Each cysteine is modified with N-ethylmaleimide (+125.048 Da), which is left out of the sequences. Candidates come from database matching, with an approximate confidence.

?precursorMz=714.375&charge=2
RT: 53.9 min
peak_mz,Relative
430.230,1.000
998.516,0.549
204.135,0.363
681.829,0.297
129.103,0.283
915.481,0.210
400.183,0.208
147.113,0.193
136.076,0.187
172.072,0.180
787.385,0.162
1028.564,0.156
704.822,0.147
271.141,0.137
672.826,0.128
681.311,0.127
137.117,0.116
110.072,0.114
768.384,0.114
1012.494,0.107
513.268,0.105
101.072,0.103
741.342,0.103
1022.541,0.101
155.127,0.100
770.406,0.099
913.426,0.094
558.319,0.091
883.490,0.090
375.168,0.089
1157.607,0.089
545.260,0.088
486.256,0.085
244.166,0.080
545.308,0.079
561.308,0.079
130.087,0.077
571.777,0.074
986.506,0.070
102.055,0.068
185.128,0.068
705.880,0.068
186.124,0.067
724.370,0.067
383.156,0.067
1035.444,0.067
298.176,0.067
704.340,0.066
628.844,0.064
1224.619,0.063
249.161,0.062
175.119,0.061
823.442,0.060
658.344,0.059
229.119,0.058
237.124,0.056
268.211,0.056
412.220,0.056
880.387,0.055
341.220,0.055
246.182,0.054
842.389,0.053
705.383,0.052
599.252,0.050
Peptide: GNVEIKEIDPEGK (confident, 99%)
Modifications: none | Molecular formula: C61H102N16O23 | Theoretical neutral mass: 1426.7304 Da | Matched intensity: 57% | Bonds covered: 10 of 12 | Protein: Lamin Dm0 (Lam, P08928) | Residues: 471-483 | Taxon: Drosophila melanogaster | Neutral mass: 1426.735 Da | Order taken from the database: G1-N2, P10-E11
Fragment ions:
102.055,immonium E
129.103,y1-H2O+
130.087,y1-NH3+
147.113,y1+
172.072,b2+
186.124,y2-H2O+
204.135,y2+
229.119,internal VE
271.141,b3+
383.156,b4-NH3+
400.183,b4+
412.220,y4-H2O+
430.230,y4+
486.256,internal KEID
513.268,b5+
545.260,y5+
628.844,y11++
658.344,y6+
770.406,b7+
787.385,y7+
883.490,b8+
915.481,y8+
998.516,b9+
1028.564,y9+
1157.607,y10+
1224.619,b11+

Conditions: The sample is from Drosophila melanogaster. Experimental condition: strain: S2R+; material: cells; silac mix: Hakai knockdown (heavy) vs lacZ control knockdown (light), forward. For digestion, trypsin was used. The instrument in this experiment was Q Exactive Plus; ions were fragmented by HCD.